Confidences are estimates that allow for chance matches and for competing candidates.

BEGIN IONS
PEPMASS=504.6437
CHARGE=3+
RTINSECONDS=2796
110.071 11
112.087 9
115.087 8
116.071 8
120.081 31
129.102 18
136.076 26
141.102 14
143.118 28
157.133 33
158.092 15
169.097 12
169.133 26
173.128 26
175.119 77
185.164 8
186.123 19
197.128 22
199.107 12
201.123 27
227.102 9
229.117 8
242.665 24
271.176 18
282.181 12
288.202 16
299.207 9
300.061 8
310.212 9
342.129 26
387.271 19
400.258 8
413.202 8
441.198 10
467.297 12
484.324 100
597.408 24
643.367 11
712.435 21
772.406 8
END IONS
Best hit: (+57.02)-IKTVTSLDLPVLR
Certainty: 55%
Lower-ranked matches: IK(+57.02)TVTSLDLPVLR, probability 20%
Localization is not certain.
Neutral mass: 1510.909 Da
Assignments (first sequence): 175.119 -> y1 | 288.202 -> y2 | 387.271 -> y3 | 484.324 -> y4 | 242.665 -> y4++ | 597.408 -> y5 | 712.435 -> y6 | 299.207 -> b2 | 400.258 -> b3 | 158.092 -> y1-NH3 | 271.176 -> y2-NH3 | 467.297 -> y4-NH3 | 282.181 -> b2-NH3 | 141.102 -> b2-H2O++ | 143.118 -> a1 | 169.133 -> int(PV-CO) | 173.128 -> int(TV-CO) | 197.128 -> int(PV) | 201.123 -> int(TV) | 229.117 -> int(LD) | 310.212 -> int(LPV) | 112.087 -> Imm-R-NH3

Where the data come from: The peptides result from digestion with trypsin. Ions fragmented via HCD.